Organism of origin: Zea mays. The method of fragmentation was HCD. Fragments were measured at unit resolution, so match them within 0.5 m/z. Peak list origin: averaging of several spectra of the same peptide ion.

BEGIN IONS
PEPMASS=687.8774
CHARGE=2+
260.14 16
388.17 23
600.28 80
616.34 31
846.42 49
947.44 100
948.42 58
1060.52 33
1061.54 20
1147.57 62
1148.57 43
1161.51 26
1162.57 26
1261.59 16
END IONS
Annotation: y(2) = 260.14, y(3) = 388.17, y(5) = 616.34, y(7) = 846.42, y(8) = 947.44, y(9) = 1060.52, y(10) = 1147.57, y(11) = 1261.59, y(8)+i = 948.42, y(9)+i = 1061.54, y(10)+i = 1148.57
Ranked matches:
- INSLTTEVEQLK 99%
Elemental formula: C59H103N15O22 | Calculated monoisotopic mass: 1373.7402 Da | Share of listed intensity explained: 77% | Order not shown by the fragments: T6-E7, V8-E9, L11-K12